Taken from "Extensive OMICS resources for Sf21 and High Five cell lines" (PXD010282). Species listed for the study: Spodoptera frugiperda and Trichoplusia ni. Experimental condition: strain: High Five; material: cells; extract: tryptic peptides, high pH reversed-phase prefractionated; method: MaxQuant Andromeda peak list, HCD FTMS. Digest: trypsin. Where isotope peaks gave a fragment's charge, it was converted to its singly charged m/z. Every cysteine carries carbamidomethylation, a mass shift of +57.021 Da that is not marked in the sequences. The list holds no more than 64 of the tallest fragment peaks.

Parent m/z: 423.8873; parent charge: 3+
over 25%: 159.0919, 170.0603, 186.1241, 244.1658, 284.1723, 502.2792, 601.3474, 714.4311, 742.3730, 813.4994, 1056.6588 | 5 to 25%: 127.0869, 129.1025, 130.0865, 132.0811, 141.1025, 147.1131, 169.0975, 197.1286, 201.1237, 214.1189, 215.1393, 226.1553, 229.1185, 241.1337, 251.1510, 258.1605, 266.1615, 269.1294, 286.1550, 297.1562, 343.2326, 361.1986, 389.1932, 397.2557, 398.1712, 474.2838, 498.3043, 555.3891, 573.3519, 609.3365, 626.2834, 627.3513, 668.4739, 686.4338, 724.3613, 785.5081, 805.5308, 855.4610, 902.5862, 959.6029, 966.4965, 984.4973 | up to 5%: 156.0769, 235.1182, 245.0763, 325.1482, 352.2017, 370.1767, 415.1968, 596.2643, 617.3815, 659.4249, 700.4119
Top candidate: WVEIDETLHK
Reliability: confident
Formula: C58H88N14O18 | Error: -0.0 ppm | Bonds covered: 8 of 9 | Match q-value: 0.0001 | Measured neutral mass: 1268.640 Da
Peak identities:
147.1131	y1
284.1723	y2
397.2557	y3
498.3043	y4
627.3513	y5
742.3730	y6
855.4610	y7
984.4973	y8
286.1550	b2
415.1968	b3
129.1025	y1-18
130.0865	y1-17
266.1615	y2-18
609.3365	y5-18
724.3613	y6-18
966.4965	y8-18
258.1605	a2
159.0919	W immonium